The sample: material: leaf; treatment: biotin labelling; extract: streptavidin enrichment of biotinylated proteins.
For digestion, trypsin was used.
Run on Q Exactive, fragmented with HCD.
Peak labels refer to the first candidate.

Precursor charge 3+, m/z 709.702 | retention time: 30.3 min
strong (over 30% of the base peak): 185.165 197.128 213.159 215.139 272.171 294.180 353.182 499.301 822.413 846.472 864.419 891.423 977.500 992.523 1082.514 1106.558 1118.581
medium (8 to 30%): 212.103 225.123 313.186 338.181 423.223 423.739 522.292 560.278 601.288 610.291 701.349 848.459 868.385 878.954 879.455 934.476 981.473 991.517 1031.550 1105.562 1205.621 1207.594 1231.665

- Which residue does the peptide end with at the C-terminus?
  Lysine [K].

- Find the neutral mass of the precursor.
  2126.084 Da, calculated as (m/z − 1.00728) × 3.

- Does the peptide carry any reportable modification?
  Modified: yes (oxidation on M5).

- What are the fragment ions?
  y2 = 294.18; y3 = 423.22; y4 = 522.29; y7 = 846.47; y7^2 = 423.74; y9 = 1031.55; y10 = 1118.58; y11 = 1231.67; y14^2 = 822.41; y15^2 = 878.95; y16-NH3^2 = 934.48; b2-H2O = 225.12; b3-H2O = 353.18; a2 = 215.14; internal IV-CO = 185.17; internal PN = 212.10; internal IV = 213.16; y15^2+i = 879.46

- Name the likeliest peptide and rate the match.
    EIQIM[Oxidation]QHLSGQPNIVEFK [99%]
Apparently also in the isolation window: SLHTLFGDELC[Carbamidomethyl]K, charge 2, m/z 710.35; its peaks: b3 = 338.18; y7 = 868.39; y8 = 981.47; y9 = 1082.51